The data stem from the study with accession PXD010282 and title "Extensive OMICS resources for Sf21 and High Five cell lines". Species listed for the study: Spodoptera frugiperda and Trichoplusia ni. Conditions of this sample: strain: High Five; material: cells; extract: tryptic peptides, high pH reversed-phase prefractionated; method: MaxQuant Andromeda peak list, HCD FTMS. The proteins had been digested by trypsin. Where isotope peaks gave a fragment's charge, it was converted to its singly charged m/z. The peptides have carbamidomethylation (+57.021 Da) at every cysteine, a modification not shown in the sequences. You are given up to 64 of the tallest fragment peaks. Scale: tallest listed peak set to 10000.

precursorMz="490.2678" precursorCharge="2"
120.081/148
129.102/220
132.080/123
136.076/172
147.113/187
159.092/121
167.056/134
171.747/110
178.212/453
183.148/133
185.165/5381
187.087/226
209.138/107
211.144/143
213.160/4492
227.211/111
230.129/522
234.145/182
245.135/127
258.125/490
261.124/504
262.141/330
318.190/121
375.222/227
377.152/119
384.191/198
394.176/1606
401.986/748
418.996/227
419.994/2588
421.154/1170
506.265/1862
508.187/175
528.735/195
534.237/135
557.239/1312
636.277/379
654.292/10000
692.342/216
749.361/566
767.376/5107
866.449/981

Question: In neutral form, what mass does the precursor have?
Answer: First m/z − 1.00728, then × 2: 978.521 Da.

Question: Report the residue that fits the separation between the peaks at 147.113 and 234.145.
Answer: Difference 87.032, in line with serine (S) (residue mass 87.032).

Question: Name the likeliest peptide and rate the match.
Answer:
1. IVLPYCSK, secure, 99%

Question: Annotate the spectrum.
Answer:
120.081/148 [?]
129.102/220 [y(1)-H2O]
132.080/123 [?]
136.076/172 [imm. Y]
147.113/187 [y(1)]
159.092/121 [?]
167.056/134 [?]
171.747/110 [?]
178.212/453 [?]
183.148/133 [int LP-CO]
185.165/5381 [a(2)]
187.087/226 [?]
209.138/107 [?]
211.144/143 [int LP]
213.160/4492 [b(2)]
227.211/111 [?]
230.129/522 [?]
234.145/182 [y(2)]
245.135/127 [?]
258.125/490 [?]
261.124/504 [int PY]
262.141/330 [?]
318.190/121 [?]
375.222/227 [?]
377.152/119 [y(3)-NH3]
384.191/198 [y(6)++]
394.176/1606 [y(3)]
401.986/748 [?]
418.996/227 [?]
419.994/2588 [?]
421.154/1170 [int PYC]
506.265/1862 [?]
508.187/175 [int PYCS]
528.735/195 [?]
534.237/135 [int LPYC]
557.239/1312 [y(4)]
636.277/379 [y(5)-H2O]
654.292/10000 [y(5)]
692.342/216 [?]
749.361/566 [y(6)-H2O]
767.376/5107 [y(6)]
866.449/981 [y(7)]

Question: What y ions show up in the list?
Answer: y1, y2, y3, y4, y5, y6 and y7.

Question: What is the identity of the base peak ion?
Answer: m/z 654.292: y(5), the last 5 residues (PYCSK), charge 1+.

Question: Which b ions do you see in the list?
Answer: b2.

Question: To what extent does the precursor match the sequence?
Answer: The expected m/z is 490.2677, making the error +0.2 ppm.